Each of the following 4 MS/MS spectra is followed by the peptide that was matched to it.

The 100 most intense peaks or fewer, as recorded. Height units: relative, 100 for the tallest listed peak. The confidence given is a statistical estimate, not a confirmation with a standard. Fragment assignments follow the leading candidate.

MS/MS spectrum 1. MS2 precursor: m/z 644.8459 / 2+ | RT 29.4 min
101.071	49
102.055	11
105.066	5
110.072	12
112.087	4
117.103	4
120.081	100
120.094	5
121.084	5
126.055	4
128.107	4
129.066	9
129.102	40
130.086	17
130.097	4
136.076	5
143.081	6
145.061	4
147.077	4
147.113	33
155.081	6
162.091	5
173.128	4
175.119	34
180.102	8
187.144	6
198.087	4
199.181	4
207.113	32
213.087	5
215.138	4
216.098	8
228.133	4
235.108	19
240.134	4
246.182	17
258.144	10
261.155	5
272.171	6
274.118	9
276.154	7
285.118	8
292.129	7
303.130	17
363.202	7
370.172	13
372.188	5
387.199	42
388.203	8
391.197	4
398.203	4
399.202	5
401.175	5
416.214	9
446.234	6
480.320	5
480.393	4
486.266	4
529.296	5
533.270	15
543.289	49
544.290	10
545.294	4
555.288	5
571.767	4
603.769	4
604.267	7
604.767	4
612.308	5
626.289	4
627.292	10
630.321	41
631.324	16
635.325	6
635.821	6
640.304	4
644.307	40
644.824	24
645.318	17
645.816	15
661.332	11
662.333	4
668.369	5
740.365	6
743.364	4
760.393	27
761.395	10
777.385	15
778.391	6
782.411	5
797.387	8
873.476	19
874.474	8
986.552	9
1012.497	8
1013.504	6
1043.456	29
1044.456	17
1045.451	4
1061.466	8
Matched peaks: 147.11 -> y1+, 261.16 -> y2+, 446.23 -> y4+, 533.27 -> y5+, 661.33 -> y6+, 760.39 -> y7+, 873.48 -> y8+, 986.55 -> y9+, 303.13 -> b3+, 416.21 -> b4+, 529.30 -> b5+, 129.10 -> y1-H2O+, 130.09 -> y1-NH3+, 372.19 -> y3-NH3+, 743.36 -> y7-NH3+, 285.12 -> b3-H2O+, 398.20 -> b4-H2O+, 147.08 -> a2+, 101.07 -> Imm-Q, 662.33 -> y6+ isotope, 761.40 -> y7+ isotope, 874.47 -> y8+ isotope
Interpretation: SSQLLVQSGQNK
Confidence: secure
Lower-ranked matches: n/a
PTMs: none
Formula: C53H93N17O20
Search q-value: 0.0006
Order not fixed by the main ion series: S1-Q3, G9-Q10

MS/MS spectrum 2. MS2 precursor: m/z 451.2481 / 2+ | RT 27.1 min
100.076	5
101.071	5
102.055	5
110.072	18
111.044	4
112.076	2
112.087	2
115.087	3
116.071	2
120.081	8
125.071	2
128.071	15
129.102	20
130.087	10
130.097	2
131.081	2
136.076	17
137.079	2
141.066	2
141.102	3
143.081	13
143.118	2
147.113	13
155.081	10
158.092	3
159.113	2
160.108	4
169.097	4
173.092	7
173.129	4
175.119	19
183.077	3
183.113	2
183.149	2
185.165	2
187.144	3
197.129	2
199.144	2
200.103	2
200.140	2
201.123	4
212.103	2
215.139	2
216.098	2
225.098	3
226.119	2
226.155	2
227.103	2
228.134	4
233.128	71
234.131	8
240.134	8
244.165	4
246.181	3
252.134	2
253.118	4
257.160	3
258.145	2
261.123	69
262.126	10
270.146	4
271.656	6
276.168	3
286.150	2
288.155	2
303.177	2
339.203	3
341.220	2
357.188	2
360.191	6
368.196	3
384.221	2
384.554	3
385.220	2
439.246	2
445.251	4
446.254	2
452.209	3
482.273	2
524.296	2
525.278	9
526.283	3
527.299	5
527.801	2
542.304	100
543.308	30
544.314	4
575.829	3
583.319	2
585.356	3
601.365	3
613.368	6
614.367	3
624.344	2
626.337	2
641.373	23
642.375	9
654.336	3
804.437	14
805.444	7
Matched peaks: 175.12 -> y1+, 303.18 -> y2+, 445.25 -> y4+, 542.30 -> y5+, 271.66 -> y5++, 641.37 -> y6+, 804.44 -> y7+, 261.12 -> b2+, 360.19 -> b3+, 158.09 -> y1-NH3+, 286.15 -> y2-NH3+, 357.19 -> y3-NH3+, 525.28 -> y5-NH3+, 624.34 -> y6-NH3+, 233.13 -> a2+, 115.09 -> int AA-CO, 141.10 -> int PA-CO, 143.08 -> int AA, 169.10 -> int PA, 197.13 -> int VP, 200.10 -> int AQ, 240.13 -> int PAA, 339.20 -> int VPAA, 101.07 -> Imm-Q, 112.09 -> Imm-R-NH3, 136.08 -> Imm-Y, 137.08 -> Imm-Y isotope, 234.13 -> a2+ isotope, 262.13 -> b2+ isotope, 446.25 -> y4+ isotope, 526.28 -> y5-NH3+ isotope, 543.31 -> y5+ isotope, 544.31 -> y5+ 2nd isotope, 642.38 -> y6+ isotope, 805.44 -> y7+ isotope
Interpretation: PYVPAAQR
Confidence: secure
Lower-ranked matches: n/a
PTMs: none
Formula: C41H64N12O11
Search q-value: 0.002
Order not fixed by the main ion series: none

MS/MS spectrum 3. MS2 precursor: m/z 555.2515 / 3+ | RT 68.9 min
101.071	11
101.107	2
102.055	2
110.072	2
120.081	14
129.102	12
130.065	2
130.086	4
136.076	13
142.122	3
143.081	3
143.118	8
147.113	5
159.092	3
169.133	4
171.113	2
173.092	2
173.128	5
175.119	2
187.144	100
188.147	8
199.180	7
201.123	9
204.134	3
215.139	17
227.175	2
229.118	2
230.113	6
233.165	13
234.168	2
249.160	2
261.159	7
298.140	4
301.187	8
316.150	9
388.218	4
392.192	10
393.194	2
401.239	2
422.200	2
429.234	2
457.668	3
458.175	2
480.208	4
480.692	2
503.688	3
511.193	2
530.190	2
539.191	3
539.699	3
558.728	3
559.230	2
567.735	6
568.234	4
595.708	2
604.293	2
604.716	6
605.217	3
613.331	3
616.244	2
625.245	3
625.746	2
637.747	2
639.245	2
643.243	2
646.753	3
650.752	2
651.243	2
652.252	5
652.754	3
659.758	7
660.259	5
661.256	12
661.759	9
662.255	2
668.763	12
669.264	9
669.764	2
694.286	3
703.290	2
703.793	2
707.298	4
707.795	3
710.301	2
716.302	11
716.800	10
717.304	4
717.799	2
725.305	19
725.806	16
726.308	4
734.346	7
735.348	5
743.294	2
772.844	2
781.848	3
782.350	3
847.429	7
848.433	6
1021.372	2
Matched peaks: 147.11 -> y1+, 204.13 -> y2+, 301.19 -> y3+, 388.22 -> y4+, 743.29 -> y7+, 1021.37 -> y9+, 511.19 -> y9++, 567.74 -> y10++, 625.25 -> y11++, 668.76 -> y12++, 725.31 -> y13++, 781.85 -> y14++, 215.14 -> b2+, 129.10 -> y1-H2O+, 130.09 -> y1-NH3+, 558.73 -> y10-H2O++, 616.24 -> y11-H2O++, 659.76 -> y12-H2O++, 716.30 -> y13-H2O++, 772.84 -> y14-H2O++, 187.14 -> a2+, 173.13 -> int LS-CO, 199.18 -> int LL-CO, 201.12 -> int LS, 227.18 -> int LL, 229.12 -> int DI, 298.14 -> int LSD-H2O, 316.15 -> int LSD, 429.23 -> int LLSD, 101.11 -> Imm-K, 136.08 -> Imm-Y, 188.15 -> a2+ isotope, 559.23 -> y10-H2O++ isotope, 568.23 -> y10++ isotope, 625.75 -> y11++ isotope, 660.26 -> y12-H2O++ isotope, 669.26 -> y12++ isotope, 669.76 -> y12++ 2nd isotope, 716.80 -> y13-H2O++ isotope, 717.30 -> y13-H2O++ 2nd isotope, 725.81 -> y13++ isotope, 726.31 -> y13++ 2nd isotope, 782.35 -> y14++ isotope
Interpretation: TLLSDIYDTSESPGK with a calcium ion in place of two protons (+37.947 Da) (unlocalised)
Confidence: probable
Lower-ranked matches: n/a

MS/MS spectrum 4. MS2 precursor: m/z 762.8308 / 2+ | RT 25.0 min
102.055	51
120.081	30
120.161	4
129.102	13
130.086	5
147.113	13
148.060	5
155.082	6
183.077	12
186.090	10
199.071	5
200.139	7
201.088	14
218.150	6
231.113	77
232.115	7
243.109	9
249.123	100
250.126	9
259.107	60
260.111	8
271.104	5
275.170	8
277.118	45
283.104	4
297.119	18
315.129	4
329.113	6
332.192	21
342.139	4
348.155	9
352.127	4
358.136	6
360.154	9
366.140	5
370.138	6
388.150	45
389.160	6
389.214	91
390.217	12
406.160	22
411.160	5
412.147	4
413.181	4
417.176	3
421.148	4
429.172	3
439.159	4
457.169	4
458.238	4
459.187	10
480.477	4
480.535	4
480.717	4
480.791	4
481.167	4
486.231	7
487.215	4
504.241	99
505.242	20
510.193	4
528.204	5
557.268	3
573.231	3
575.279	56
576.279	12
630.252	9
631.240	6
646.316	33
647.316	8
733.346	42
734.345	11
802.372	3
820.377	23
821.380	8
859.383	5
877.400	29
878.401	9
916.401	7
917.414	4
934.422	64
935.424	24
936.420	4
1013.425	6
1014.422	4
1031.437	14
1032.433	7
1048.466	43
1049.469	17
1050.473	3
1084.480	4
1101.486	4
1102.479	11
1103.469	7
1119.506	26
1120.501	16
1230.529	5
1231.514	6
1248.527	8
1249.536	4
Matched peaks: 147.11 -> y1+, 218.15 -> y2+, 275.17 -> y3+, 332.19 -> y4+, 389.21 -> y5+, 504.24 -> y6+, 575.28 -> y7+, 646.32 -> y8+, 733.35 -> y9+, 820.38 -> y10+, 877.40 -> y11+, 934.42 -> y12+, 1048.47 -> y13+, 1119.51 -> y14+, 277.12 -> b2+, 406.16 -> b3+, 129.10 -> y1-H2O+, 130.09 -> y1-NH3+, 200.14 -> y2-H2O+, 487.22 -> y6-NH3+, 802.37 -> y10-H2O+, 859.38 -> y11-H2O+, 1031.44 -> y13-NH3+, 1101.49 -> y14-H2O+, 1102.48 -> y14-NH3+, 1230.53 -> y15-H2O+, 1231.51 -> y15-NH3+, 259.11 -> b2-H2O+, 388.15 -> b3-H2O+, 459.19 -> b4-H2O+, 573.23 -> b5-H2O+, 630.25 -> b6-H2O+, 631.24 -> b6-NH3+, 102.06 -> a1+, 249.12 -> a2+, 183.08 -> int EA-H2O, 201.09 -> int EA, 243.11 -> int ANG, 297.12 -> int EAN-H2O, 315.13 -> int EAN, 348.16 -> int FEA, 120.08 -> Imm-F, 250.13 -> a2+ isotope, 260.11 -> b2-H2O+ isotope, 390.22 -> y5+ isotope, 505.24 -> y6+ isotope, 576.28 -> y7+ isotope, 647.32 -> y8+ isotope, 734.35 -> y9+ isotope, 821.38 -> y10+ isotope, 878.40 -> y11+ isotope, 935.42 -> y12+ isotope, 936.42 -> y12+ 2nd isotope, 1032.43 -> y13-NH3+ isotope, 1049.47 -> y13+ isotope, 1050.47 -> y13+ 2nd isotope, 1120.50 -> y14+ isotope
Interpretation: EFEANGGSSAAN[+0.9840]GGGAK
Confidence: secure
Lower-ranked matches: n/a
PTMs: deamidation on N12
Formula: C61H93N19O27
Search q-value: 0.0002
Order not fixed by the main ion series: E1-F2

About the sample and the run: In terms of species, the sample is from Drosophila melanogaster. Protease used: trypsin. Spectra from Q Exactive, fragmentation method HCD.